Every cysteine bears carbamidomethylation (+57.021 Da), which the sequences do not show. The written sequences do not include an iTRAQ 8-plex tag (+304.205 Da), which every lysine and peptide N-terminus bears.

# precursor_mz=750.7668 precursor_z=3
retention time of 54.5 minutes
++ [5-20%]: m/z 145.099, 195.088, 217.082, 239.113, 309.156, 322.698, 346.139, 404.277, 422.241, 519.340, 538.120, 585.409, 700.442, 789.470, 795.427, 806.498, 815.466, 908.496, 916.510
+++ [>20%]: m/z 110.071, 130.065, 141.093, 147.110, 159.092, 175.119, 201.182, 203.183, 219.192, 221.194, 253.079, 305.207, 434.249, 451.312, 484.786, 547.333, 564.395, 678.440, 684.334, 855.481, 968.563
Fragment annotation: y1 +K (451.312); y2 +I (564.395); y3 +N (678.440); y4 +Q (806.498); b1 +E (434.249); b2 +L (547.333); b5 +PPN (855.481); b6 +L (968.563); y4-NH3 (789.470); y11-NH3++ (795.427); a2 (519.340); whole tag (305.207)
Best candidate: ELPPNLFDTLQNIK
Certainty: secure
Mods: only the fixed ones
Chemical formula: C89[13C]14H168N24[15N]2O29
Theoretical neutral mass: 2249.2881 Da
Precursor error: -4.2 ppm
Matched intensity: 46%
Bond coverage: 8 of 13
Taxon: Penaeus vannamei
Observed mass: 2249.279 Da
Peptide ends: one end was not made by the enzyme
Order not shown by the fragments: P3-N5, F7-L10

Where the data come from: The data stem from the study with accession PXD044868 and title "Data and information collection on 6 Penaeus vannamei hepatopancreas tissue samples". Organism of origin: Penaeus vannamei. Recorded for this sample: material: hepatopancreas; treatment: white spot syndrome virus infection; time: 12 h post infection. The peptides come from proteins digested with trypsin. The data come from Q Exactive HF.